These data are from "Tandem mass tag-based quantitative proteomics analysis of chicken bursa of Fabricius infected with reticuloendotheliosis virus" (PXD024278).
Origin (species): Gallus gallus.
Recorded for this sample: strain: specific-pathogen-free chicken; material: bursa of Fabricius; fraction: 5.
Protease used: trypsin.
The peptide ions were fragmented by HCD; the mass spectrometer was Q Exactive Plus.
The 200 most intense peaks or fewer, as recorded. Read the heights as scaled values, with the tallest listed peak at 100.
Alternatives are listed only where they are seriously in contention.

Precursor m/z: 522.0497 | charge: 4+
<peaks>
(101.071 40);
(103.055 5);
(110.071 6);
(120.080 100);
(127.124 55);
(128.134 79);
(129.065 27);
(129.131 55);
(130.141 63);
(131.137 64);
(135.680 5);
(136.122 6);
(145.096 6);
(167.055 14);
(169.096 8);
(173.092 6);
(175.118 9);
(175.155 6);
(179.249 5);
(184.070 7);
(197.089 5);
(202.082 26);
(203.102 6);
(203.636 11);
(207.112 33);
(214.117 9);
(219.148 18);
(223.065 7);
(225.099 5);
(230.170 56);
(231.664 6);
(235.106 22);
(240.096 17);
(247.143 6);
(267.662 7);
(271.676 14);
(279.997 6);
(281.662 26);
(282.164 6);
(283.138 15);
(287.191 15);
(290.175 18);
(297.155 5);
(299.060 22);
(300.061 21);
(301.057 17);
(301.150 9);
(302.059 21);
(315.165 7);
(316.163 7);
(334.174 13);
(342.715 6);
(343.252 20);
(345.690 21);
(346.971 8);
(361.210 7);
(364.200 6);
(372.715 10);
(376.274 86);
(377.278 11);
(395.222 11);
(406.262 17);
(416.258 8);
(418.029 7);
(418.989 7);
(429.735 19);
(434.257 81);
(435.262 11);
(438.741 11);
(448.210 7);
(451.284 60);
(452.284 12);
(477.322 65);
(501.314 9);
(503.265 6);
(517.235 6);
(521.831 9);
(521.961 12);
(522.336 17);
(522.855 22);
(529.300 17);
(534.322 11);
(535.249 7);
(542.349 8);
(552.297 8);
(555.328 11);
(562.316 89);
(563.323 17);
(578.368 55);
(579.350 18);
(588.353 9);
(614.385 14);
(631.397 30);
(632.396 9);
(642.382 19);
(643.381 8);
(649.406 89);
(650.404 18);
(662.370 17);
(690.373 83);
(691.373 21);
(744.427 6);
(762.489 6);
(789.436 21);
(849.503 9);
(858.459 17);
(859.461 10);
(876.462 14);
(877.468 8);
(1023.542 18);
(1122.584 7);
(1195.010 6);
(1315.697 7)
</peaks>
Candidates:
#1 (tmt)-GFQQVSFVNSIATTK(tmt) (confidence 99%)
Modified residues: a TMT 6/10/11-plex tag on the N-terminus and a TMT 6/10/11-plex tag on K15; Formula: C89[13C]8H155N21[15N]2O27; Monoisotopic mass: 2084.1672 Da; Precursor mass error: +1.2 ppm; Backbone bonds with an ion: 11 of 14; Organism: Gallus gallus; Neutral mass: 2084.170 Da; Order not shown by the fragments: S6-F7, V8-S10
Peak identities: 120.080 immonium F | 649.406 y4 | 562.316 b3 | 376.274 y1 | 690.373 b4 | 434.257 b2 | 128.134 reporter ion | 477.322 y2 | 131.137 reporter ion | 130.141 reporter ion | 230.170 cleaved tag | 578.368 y3 | 129.131 reporter ion | 127.124 reporter ion | 101.071 immonium Q | 207.112 int. SF-CO | 631.397 y4-H2O | 202.082 int. NS | 235.106 int. SF | 691.373 b4 M+1 | 789.436 b5 | 1023.542 b7 | 650.404 y4 M+1 | 219.148 int. FV-CO | 406.262 a2 | 858.459 b6-H2O | 563.323 b3 M+1 | 287.191 b1 | 283.138 int. VNS-H2O | 334.174 int. VSF | 435.262 b2 M+1 | 377.278 y1 M+1 | 534.322 a3 | 859.461 b6-H2O M+1 | 301.150 int. VNS | 214.117 int. VN | 632.396 y4-H2O M+1 | 416.258 y6-H2O 2+ | 184.070 int. NS-H2O | 316.163 int. VSF-H2O | 315.165 int. QVS | 762.489 y5 | 247.143 int. FV | 173.092 int. AT | 203.102 int. TT | 145.096 int. AT-CO | 297.155 int. QVS-H2O